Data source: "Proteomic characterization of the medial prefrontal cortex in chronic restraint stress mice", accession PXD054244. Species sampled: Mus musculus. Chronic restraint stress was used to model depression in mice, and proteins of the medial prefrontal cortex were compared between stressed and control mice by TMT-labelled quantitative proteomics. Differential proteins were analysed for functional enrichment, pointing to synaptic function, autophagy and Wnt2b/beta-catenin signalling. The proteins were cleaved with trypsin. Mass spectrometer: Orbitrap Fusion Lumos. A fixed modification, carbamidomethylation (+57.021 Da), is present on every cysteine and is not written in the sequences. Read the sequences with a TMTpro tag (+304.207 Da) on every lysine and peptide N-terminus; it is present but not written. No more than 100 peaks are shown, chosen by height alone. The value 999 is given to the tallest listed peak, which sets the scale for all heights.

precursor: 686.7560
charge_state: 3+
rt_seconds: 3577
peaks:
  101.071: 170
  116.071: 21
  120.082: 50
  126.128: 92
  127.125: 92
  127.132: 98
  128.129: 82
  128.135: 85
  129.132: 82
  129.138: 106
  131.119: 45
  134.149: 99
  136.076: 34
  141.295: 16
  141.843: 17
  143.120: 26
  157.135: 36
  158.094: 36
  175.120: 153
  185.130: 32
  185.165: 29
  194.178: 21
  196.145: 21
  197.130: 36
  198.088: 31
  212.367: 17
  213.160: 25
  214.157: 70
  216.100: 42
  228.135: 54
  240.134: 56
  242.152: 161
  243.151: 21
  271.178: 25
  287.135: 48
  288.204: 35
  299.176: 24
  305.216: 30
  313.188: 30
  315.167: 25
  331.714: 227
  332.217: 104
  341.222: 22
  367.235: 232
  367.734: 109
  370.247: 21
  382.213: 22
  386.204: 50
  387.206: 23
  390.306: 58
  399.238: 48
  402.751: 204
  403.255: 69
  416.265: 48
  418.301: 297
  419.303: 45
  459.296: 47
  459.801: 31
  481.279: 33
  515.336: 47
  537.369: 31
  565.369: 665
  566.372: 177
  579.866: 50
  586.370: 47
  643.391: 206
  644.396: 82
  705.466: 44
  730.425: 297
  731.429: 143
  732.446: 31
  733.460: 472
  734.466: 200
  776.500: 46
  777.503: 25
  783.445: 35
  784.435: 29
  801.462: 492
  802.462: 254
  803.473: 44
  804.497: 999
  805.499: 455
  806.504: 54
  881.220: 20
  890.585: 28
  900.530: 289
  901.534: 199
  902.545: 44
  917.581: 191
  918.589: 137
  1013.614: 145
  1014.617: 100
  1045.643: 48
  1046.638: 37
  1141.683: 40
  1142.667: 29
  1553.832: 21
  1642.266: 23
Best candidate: IFPAALQLVASGAVQLR
Est. probability: 99%
Modifications: only the fixed ones; Molecular formula: C89[13C]7H161N23[15N]2O24; Backbone bonds with an ion: 15 of 16; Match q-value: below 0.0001; Protein's organism: Mus musculus; Measured neutral mass: 2057.246 Da
Peak labels: 804.497 is b5; 565.369 is b2; 801.462 is y8; 733.460 is b4; 805.499 is b5 13C; 418.301 is b1; 730.425 is y7; 900.530 is y9; 802.462 is y8 13C; 643.391 is y6; 734.466 is b4 13C; 901.534 is y9 13C; 917.581 is b6; 566.372 is b2 13C; 101.071 is immonium Q; 242.152 is int(LQ); 175.120 is y1; 1013.614 is y10; 731.429 is y7 13C; 918.589 is b6 13C; 129.138 is reporter; 1014.617 is y10 13C; 134.149 is reporter; 127.132 is reporter; 126.128 is reporter; 127.125 is reporter; 128.135 is reporter; 128.129 is reporter; 644.396 is y6 13C; 129.132 is reporter; 214.157 is int(LQ-CO); 390.306 is a1; 240.134 is int(PAA); 228.135 is int(VQ); 806.504 is b5 13C2; 120.082 is immonium F; 399.238 is y3-NH3; 287.135 is int(ASGA); 416.265 is y3; 1045.643 is b7; 515.336 is y4; 586.370 is y5; 776.500 is a5; 419.303 is b1 13C; 705.466 is a4; 902.545 is y9 13C2; 216.100 is int(ASG); 1141.683 is y11; 1046.638 is b7 13C; 157.135 is int(AL-CO); 158.094 is y1-NH3; 783.445 is y8-H2O; 288.204 is y2; 481.279 is int(PAALQ); 185.130 is int(AL); 537.369 is a2; 198.088 is int(ASG-H2O); 313.188 is int(ALQ); 305.216 is cleaved tag; 784.435 is y8-NH3; 185.165 is int(LV-CO); 213.160 is int(LV); 777.503 is a5 13C; 271.178 is y2-NH3; 315.167 is int(VASG); 299.176 is int(AVQ); 387.206 is int(FPAA); 341.222 is int(QLV)